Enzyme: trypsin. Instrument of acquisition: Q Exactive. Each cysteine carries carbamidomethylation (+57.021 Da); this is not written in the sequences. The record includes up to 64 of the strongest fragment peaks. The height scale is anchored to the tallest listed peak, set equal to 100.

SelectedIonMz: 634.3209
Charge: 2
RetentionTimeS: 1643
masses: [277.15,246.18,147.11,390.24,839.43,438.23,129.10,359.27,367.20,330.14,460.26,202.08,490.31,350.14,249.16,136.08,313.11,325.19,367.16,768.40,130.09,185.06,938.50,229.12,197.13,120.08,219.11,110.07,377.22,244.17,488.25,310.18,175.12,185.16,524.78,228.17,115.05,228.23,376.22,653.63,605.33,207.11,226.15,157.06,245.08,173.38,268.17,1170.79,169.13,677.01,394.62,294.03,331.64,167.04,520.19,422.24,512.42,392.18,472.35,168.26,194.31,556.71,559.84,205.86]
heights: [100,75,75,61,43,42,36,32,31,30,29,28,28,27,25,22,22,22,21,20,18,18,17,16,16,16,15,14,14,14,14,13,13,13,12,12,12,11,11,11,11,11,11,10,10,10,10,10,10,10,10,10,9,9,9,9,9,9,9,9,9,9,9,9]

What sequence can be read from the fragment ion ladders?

Precursor m/z 634.3209 at 2+ works out to 1266.627 Da neutral mass.

For the y series, read from the C-terminus and start from water plus a proton (19.018):
y1 147.11: +128.09 = K
y2 246.18: +99.07 = V
y3 377.22: +131.04 = M
y4 490.31: +113.09 = L/I
y5 605.33: +115.02 = D
y6 768.40: +163.07 = Y
y7 839.43: +71.03 = A
y8 938.50: +99.07 = V
What is left from the last y ion to MH+: 329.13 = an unread stretch

b series, read from the N-terminus, beginning at a proton (1.007):
b2 202.08: +201.07 = a gap that could be N + S
b3 330.14: +128.06 = Q

That gives <gap 201.07>QVAYDLMVK; these steps do not settle the rest. L is written for L/I.

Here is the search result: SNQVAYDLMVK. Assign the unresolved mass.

- SN: calculated 201.075, observed 201.07
The peptide's calculated mass is 1266.628 Da.

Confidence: 99%
Ions assigned: 129.10 is y(1)-H2O, 130.09 is y(1)-NH3, 136.08 is immonium Y, 147.11 is y(1), 185.06 is b(2)-NH3, 202.08 is b(2), 228.17 is y(2)-H2O, 246.18 is y(2), 313.11 is b(3)-NH3, 330.14 is b(3), 350.14 is internal AYD, 377.22 is y(3), 392.18 is internal YDL, 490.31 is y(4), 524.78 is y(9)-H2O(2+), 605.33 is y(5), 768.40 is y(6), 839.43 is y(7), 938.50 is y(8)